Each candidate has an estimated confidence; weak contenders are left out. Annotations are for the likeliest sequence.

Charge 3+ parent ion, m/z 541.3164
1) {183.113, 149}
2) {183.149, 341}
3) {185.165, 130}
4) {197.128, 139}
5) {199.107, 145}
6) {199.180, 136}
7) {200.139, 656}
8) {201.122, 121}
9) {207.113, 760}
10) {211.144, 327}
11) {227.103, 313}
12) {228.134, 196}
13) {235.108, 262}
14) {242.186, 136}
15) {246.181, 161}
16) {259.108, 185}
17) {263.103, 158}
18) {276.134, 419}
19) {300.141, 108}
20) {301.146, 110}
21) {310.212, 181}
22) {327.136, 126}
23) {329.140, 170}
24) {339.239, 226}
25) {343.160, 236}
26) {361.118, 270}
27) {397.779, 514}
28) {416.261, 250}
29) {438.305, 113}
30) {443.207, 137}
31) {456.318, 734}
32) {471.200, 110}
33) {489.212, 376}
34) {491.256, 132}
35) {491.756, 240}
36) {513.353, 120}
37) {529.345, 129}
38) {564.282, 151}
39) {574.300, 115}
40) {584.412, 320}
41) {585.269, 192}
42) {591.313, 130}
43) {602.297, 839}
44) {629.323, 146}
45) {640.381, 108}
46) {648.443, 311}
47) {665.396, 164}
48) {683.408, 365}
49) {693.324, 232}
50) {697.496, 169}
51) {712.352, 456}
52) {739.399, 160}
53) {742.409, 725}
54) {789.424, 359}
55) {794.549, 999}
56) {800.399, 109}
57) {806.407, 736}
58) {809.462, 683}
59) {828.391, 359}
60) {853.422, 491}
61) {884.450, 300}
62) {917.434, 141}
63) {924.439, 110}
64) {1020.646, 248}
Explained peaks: y2 +VK at 246.18, y4 +PL at 456.32, y5 +K at 584.41, y6 +L at 697.50, y7 +P at 794.55, y7++ at 397.78, y9 +PE at 1020.65, b4 at 489.21, b5 +L at 602.30, b7 +PE at 828.39, y4-H2O at 438.31, b4-H2O at 471.20, b5-NH3 at 585.27, a5 at 574.30, a7 at 800.40, internal PLV at 310.21, internal PLK at 339.24, internal NDL at 343.16, internal MND at 361.12, internal PLKPLV at 648.44
First choice: KMNDLPEPLKPLVK
P(correct): 0.99
Not ruled out: none found
Modifications: none; Molecular formula: C74H128N18O20S; Calculated monoisotopic mass: 1620.9273 Da; Precursor error: +0.0 ppm; Intensity explained: 36%; Bonds covered: 7 of 13; Source protein: ATP synthase subunit alpha (atpA, Q8KAW8); Position in protein: 315-328; Protein's organism: Chlorobaculum tepidum; Observed mass: 1620.927 Da

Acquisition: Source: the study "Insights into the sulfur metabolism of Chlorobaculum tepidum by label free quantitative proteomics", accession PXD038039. Sample organism: Chlorobaculum tepidum TLS. Experimental condition: material: whole cell lysate; time: 40 hours post incubation. Digest: trypsin. How were the ions fragmented? By HCD.